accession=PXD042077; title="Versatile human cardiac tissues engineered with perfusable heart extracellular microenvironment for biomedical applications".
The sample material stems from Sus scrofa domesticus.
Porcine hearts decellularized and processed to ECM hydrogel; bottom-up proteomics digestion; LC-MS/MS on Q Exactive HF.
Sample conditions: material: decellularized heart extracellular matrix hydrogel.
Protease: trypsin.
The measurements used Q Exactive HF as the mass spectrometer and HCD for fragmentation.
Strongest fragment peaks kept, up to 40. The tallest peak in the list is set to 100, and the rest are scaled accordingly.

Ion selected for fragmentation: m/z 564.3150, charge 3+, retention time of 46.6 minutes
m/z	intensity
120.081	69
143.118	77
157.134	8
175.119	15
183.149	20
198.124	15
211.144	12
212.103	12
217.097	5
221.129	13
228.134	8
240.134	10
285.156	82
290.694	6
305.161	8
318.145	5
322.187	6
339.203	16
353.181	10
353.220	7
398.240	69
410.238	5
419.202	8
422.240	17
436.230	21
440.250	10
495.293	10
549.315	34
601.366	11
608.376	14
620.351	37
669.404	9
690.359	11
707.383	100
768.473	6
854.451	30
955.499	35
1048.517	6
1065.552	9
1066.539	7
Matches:
1) (+57.02)-INLPIQTFSALNFR, likely
Marked peaks:
120.081	69	Imm-F
143.118	77	a1
157.134	8	?
175.119	15	y1
183.149	20	LP-CO internal
198.124	15	?
211.144	12	LP internal
212.103	12	?
217.097	5	?
221.129	13	?
228.134	8	NL internal
240.134	10	?
285.156	82	b2
290.694	6	?
305.161	8	y2-NH3
318.145	5	?
322.187	6	y2
339.203	16	PIQ internal
353.181	10	?
353.220	7	?
398.240	69	b3
410.238	5	?
419.202	8	y3-NH3
422.240	17	?
436.230	21	y3
440.250	10	PIQT internal
495.293	10	b4
549.315	34	y4
601.366	11	?
608.376	14	b5
620.351	37	y5
669.404	9	?
690.359	11	y6-NH3
707.383	100	y6
768.473	6	?
854.451	30	y7
955.499	35	y8
1048.517	6	?
1065.552	9	y9-H2O
1066.539	7	y9-NH3